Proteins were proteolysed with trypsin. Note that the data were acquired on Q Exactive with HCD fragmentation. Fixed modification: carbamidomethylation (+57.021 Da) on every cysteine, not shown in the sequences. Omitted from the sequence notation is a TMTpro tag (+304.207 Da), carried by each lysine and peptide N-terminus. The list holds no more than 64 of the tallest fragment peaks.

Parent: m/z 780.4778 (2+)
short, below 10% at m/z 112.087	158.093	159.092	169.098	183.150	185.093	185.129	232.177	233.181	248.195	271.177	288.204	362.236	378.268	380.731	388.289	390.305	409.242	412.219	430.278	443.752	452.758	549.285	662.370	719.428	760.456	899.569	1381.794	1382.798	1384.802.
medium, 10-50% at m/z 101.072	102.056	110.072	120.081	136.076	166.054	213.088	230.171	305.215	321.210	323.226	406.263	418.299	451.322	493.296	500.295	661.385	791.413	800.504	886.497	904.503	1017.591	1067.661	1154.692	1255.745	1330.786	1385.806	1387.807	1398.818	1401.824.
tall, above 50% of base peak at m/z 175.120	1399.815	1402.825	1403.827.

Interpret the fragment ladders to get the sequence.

The neutral mass of the precursor (m/z 780.4778, 2+) is 1558.941 Da.

y series read C-terminus first; origin at water plus a proton (19.018):
y1 175.120: +156.102 = R
y2 288.204: +113.084 = L/I
y4 430.278: +142.074 = maybe A + A
y 800.504: +370.226 = a gap, not read here
y 899.569: +99.065 = V
y 1067.661: +168.092 = maybe A + P; order not shown
y 1154.692: +87.031 = S
Delta (MH+ - last y): 405.26 = T with the terminal +304.21

b ladder as read from the N-terminus, with a proton (1.007) as the base:
b1 406.263: +405.256 = T with the terminal +304.21
b2 493.296: +87.033 = S
b4 661.385: +168.089 = maybe A + P; order not shown
b5 760.456: +99.071 = V
b7 904.503: +144.047 = maybe G + S; order not shown
b8 1017.591: +113.088 = L/I

Across the two ladders, b 1017.591 to the complement of y 430.278: 113.09 = L/I

Together the steps give TS[168.089 Da]V[144.047 Da]LL[142.074 Da]LR, with each open stretch written as its mass. L stands for leucine or isoleucine, which have the same mass.

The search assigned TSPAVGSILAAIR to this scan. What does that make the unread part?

168.089 Da is PA, whose residues add up to 168.090.
144.047 Da is GS, whose residues add up to 144.053.
142.074 Da is AA, whose residues add up to 142.074.
Total: 1558.937 Da calculated, 1558.941 Da from the precursor.

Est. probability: 99%
Ion assignments: {"y(1)": 175.120, "y(11)": 1067.661, "cleaved tag": 305.215, "b(1)": 406.263, "y(12)": 1154.692, "b(7)": 904.503, "b(2)": 493.296, "b(4)": 661.385, "y(8)": 800.504, "b(7)-H2O": 886.497, "b(8)": 1017.591, "b(5)": 760.456, "y(9)": 899.569, "a(1)": 378.268, "y(4)": 430.278, "y(1)-NH3": 158.093, "y(2)-NH3": 271.177, "y(2)": 288.204, "imm. R-NH3": 112.087, "int. PAVGS": 412.219}